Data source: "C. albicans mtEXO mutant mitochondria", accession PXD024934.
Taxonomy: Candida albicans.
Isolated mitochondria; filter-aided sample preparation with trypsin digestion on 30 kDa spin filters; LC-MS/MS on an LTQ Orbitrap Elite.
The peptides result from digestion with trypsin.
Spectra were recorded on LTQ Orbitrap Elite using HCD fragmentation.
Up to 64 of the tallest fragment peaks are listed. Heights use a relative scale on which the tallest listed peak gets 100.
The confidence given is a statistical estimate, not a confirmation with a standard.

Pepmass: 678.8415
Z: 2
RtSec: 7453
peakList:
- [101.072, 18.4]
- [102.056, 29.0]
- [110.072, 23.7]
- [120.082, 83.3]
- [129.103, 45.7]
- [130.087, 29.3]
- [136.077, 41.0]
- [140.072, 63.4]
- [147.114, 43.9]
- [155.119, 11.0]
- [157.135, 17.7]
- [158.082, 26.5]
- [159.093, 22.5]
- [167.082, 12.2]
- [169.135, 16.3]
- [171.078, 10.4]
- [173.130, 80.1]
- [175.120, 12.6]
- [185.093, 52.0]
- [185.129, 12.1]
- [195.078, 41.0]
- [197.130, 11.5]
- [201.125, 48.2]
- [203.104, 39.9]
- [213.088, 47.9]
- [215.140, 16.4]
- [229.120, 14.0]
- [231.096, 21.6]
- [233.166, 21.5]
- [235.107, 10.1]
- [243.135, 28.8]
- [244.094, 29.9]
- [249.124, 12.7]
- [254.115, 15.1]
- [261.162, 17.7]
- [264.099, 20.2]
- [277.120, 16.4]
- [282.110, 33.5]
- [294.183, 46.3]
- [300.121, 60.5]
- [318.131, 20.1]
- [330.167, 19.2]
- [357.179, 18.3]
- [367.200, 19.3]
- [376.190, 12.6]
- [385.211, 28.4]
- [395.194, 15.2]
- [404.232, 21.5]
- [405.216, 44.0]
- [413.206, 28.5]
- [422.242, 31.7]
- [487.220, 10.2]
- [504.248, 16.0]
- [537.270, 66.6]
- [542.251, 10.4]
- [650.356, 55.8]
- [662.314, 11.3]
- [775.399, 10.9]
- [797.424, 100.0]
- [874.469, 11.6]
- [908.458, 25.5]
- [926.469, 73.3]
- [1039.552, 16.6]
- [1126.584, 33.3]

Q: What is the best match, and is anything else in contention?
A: ETSLEFLDQFK [very high, 99%]

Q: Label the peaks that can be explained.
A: 101.072: imm(Q), 102.056: a1, 120.082: imm(F), 129.103: y1-H2O, 130.087: y1-NH3, 147.114: y1, 173.130: SL-CO internal, 201.125: SL internal, 203.104: a2, 213.088: b2-H2O, 215.140: LE-CO internal, 229.120: LD internal, 231.096: b2, 233.166: FL-CO internal, 243.135: LE internal, 244.094: DQ internal, 249.124: EF-CO internal, 261.162: FL internal, 277.120: EF internal, 294.183: y2, 300.121: b3-H2O, 318.131: b3, 330.167: SLE internal, 357.179: LDQ internal, 376.190: FLD internal, 404.232: y3-H2O, 405.216: y3-NH3, 413.206: b4-H2O, 422.242: y3, 504.248: FLDQ internal, 537.270: y4, 542.251: b5-H2O, 650.356: y5, 797.424: y6, 908.458: y7-H2O, 926.469: y7, 1039.552: y8, 1126.584: y9

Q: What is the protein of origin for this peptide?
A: T-complex protein 1 subunit zeta (CCT6, A0A1D8PMN9), residues 129 to 139.

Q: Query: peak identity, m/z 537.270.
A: For m/z 537.270, the assignment is y4: the last 4 residues (DQFK), charge 1+.

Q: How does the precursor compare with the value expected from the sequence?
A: Error +5.6 ppm vs. calculated m/z 678.8377.